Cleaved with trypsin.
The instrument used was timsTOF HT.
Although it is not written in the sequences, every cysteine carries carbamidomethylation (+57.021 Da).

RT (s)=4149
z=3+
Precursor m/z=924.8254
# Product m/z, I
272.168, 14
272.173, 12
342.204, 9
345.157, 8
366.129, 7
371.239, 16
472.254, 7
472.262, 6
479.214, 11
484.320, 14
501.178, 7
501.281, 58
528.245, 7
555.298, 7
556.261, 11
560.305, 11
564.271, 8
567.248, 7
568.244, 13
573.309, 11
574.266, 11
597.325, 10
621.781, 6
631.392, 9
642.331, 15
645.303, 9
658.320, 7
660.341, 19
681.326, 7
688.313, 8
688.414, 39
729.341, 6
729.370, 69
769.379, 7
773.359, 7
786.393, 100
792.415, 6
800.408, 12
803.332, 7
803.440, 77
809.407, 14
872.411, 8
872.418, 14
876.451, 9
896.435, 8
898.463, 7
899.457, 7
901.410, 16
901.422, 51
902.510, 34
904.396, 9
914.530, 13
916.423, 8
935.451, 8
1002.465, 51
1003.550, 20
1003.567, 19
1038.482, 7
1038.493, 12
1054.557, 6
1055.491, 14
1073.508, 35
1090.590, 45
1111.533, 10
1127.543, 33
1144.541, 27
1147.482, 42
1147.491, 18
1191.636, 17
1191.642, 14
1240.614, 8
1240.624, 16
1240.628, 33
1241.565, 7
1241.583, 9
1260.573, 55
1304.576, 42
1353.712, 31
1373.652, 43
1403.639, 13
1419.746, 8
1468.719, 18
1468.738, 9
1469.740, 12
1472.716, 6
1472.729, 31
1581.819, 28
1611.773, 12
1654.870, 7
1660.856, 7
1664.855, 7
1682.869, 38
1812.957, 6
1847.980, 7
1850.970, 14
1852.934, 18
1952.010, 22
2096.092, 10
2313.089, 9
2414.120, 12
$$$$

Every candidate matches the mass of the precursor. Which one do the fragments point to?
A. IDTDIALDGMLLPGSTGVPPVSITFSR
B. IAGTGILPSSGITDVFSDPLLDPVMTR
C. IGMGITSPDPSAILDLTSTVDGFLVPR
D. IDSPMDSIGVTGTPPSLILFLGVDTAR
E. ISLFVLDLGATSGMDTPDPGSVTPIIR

C fits best. Looking at matched b and y ions, we get 1 for A, 0 for B, 21 for C, 2 for D and 1 for E.

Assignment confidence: very high
Annotated peaks: 803.440 is y7, 1090.590 is y10, 688.414 is y6, 1682.869 is b17, 902.510 is y8, 1127.543 is b12, 1353.712 is b14, 1581.819 is b16, 1952.010 is b20-18, 1003.550 is y9, 660.341 is b7, 1852.934 is b19-18, 1191.636 is y11, 1240.624 is b13, 371.239 is y3, 642.331 is b7-18, 872.418 is b9, 484.320 is y4, 272.173 is y2, 1038.493 is b11-18, 1469.740 is b15 13C, 573.309 is b6, 2096.092 is y20-17, 597.325 is int(PSAILD), 631.392 is y5, 342.204 is int(ILD), 1468.738 is b15, 1419.746 is y13, 555.298 is b6-18, 1654.870 is a17, 1664.855 is b17-18, 472.262 is b5